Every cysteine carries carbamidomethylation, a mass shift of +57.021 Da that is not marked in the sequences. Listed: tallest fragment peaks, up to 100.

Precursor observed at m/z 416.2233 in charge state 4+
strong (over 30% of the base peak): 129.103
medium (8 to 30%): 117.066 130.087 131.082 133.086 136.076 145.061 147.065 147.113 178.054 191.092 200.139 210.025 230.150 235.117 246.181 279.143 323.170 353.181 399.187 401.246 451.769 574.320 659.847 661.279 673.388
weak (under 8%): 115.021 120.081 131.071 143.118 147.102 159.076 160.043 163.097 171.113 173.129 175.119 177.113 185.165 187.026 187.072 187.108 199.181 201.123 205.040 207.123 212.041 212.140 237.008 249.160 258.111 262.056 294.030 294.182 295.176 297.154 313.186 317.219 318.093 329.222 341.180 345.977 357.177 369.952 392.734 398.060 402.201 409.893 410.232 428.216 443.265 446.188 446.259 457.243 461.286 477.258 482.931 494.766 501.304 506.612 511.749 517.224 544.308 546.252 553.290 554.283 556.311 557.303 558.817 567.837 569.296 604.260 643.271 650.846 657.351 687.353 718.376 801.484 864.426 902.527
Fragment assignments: y1 at 147.113, y2 at 246.181, y3 at 317.219, y4 at 446.259, y5 at 574.320, y6 at 673.388, y7 at 801.484, y7²⁺ at 401.246, y8 at 902.527, y8²⁺ at 451.769, y9²⁺ at 501.304, y10²⁺ at 558.817, y12²⁺ at 659.847, y13³⁺ at 482.931, y14³⁺ at 506.612, b2 at 145.061, b6 at 546.252, b7 at 661.279, y1-H2O at 129.103, y1-NH3 at 130.087, y5-H2O at 556.311, y7-NH3²⁺ at 392.734, y12-H2O²⁺ at 650.846, b7-H2O at 643.271, a2 at 117.066, internal SDD at 318.093, internal VQE at 357.177, internal AKSD at 402.201, internal VQEA at 428.216, internal KSDD at 446.188
Best match: GSAKSDDVTKVQEAVK
Certainty: 99%
Modifications: none
Explained intensity: 48%
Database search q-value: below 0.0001
Protein: Phosphate acetyltransferase (pta, P65862)
Position in protein: 207-222

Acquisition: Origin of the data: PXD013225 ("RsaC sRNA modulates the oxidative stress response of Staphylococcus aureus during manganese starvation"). Origin (species): Staphylococcus aureus. Peptides were generated by digestion with trypsin.